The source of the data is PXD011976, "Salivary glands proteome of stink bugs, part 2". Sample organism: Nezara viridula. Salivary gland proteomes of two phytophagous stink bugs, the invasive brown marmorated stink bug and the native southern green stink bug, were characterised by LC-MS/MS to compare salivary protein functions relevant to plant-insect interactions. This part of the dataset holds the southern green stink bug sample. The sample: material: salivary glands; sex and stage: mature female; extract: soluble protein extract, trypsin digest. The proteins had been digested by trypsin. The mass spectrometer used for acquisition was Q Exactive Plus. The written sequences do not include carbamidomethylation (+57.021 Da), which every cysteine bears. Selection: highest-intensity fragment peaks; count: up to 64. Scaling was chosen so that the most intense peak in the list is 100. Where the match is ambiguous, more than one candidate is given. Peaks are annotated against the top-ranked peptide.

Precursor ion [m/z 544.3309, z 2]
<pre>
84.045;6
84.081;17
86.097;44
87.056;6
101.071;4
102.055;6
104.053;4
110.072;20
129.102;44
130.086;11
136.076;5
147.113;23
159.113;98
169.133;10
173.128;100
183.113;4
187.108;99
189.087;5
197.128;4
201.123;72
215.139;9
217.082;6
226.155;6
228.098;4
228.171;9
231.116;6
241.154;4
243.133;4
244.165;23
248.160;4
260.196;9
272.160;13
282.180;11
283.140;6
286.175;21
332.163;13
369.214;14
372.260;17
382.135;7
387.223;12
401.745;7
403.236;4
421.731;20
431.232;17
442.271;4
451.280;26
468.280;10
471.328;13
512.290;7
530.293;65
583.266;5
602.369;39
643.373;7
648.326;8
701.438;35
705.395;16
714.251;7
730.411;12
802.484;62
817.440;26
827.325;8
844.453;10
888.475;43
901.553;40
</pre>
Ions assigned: 147.113 -> y1, 244.165 -> y2, 372.260 -> y3, 471.328 -> y4, 602.369 -> y5, 701.438 -> y6, 802.484 -> y7, 401.745 -> y7++, 901.553 -> y8, 451.280 -> y8++, 187.108 -> b2, 286.175 -> b3, 387.223 -> b4, 129.102 -> y1-H2O, 130.086 -> y1-NH3, 226.155 -> y2-H2O, 442.271 -> y8-H2O++, 369.214 -> b4-H2O, 468.280 -> b5-H2O, 159.113 -> a2, 173.128 -> internal VT-CO, 183.113 -> internal VT-H2O, 201.123 -> internal VT, 228.171 -> internal VK, 231.116 -> internal VM, 332.163 -> internal TVM, 431.232 -> internal VTVM, 84.081 -> imm K-NH3, 104.053 -> imm M
Putative peptide: SVVTVMVKPK (0.99)
PTMs: none; Elemental formula: C49H90N12O13S; Precursor error: +0.1 ppm; Stretches of unproven order: S1-V2